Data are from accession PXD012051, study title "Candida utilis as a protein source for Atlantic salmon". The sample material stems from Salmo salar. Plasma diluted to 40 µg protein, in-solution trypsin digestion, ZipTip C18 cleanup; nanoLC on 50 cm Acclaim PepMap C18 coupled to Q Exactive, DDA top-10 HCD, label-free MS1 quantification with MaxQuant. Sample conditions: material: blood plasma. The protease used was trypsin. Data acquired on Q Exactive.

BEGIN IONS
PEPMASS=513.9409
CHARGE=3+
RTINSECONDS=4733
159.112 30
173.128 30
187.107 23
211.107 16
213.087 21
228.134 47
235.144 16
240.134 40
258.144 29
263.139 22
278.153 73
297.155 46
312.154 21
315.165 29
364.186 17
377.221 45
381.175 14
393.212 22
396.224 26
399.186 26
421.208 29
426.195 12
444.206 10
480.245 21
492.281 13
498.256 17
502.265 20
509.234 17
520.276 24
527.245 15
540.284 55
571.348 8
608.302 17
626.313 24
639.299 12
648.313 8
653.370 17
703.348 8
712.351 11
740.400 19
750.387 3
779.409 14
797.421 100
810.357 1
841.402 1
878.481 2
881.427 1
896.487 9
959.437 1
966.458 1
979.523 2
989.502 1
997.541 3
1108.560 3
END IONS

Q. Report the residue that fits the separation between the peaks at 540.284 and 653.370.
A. The separation is 113.086, consistent with leucine or isoleucine (L/I) at residue mass 113.084.

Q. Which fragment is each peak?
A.
m/z 278.153: y2 +MK
m/z 377.221: y3 +V
m/z 540.284: y4 +Y
m/z 653.370: y5 +L
m/z 740.400: y6 +S
m/z 797.421: y7 +G
m/z 896.487: y8 +V
m/z 997.541: y9 +T
m/z 228.134: b2 +VQ
m/z 315.165: b3 +S
m/z 779.409: y7-H2O
m/z 878.481: y8-H2O
m/z 979.523: y9-H2O
m/z 1108.560: y10-H2O
m/z 211.107: b2-NH3
m/z 297.155: b3-H2O
m/z 396.224: b4-H2O
m/z 626.313: b6-H2O
m/z 159.112: internal-SV-CO
m/z 187.107: internal-SV
m/z 235.144: internal-YV-CO
m/z 240.134: internal-TVG-H2O
m/z 258.144: internal-TVG
m/z 263.139: internal-YV
m/z 364.186: internal-SLY
m/z 421.208: internal-GSLY
m/z 444.206: internal-QSVE

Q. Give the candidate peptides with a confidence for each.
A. VQSVETVGSLYVMK, confident

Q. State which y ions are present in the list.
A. y2, y3, y4, y5, y6, y7, y8 and y9.

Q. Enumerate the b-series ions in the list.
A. b2 and b3.